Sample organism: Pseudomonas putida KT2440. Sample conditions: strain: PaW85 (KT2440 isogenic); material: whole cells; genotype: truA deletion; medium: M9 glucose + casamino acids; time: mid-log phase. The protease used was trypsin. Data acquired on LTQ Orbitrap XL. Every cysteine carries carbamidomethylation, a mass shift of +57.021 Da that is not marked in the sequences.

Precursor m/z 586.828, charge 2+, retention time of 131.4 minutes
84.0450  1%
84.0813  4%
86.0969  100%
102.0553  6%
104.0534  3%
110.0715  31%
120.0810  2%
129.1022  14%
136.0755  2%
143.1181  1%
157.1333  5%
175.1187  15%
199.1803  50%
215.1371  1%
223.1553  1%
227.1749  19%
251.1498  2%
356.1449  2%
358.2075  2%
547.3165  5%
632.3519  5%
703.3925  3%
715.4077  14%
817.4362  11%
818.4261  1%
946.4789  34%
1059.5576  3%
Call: IIENACALLR
Est. probability: 99%
Mods: only the fixed ones | Molecular formula: C50H89N15O15S | Calculated mass: 1171.6383 Da | Matched intensity: 74% | Bond coverage: 6 of 9 | Protein: Transcriptional regulator, LysR family (PP_2390, Q88KA0) | Location: 79-88 | Taxon: Pseudomonas putida | Measured neutral mass: 1171.641 Da
Labelled peaks: 84.0450: Imm-E-H2O | 86.0969: Imm-L/I | 102.0553: Imm-E | 175.1187: y1 | 199.1803: a2 | 227.1749: b2 | 632.3519: y5 | 703.3925: y6 | 817.4362: y7 | 946.4789: y8 | 1059.5576: y9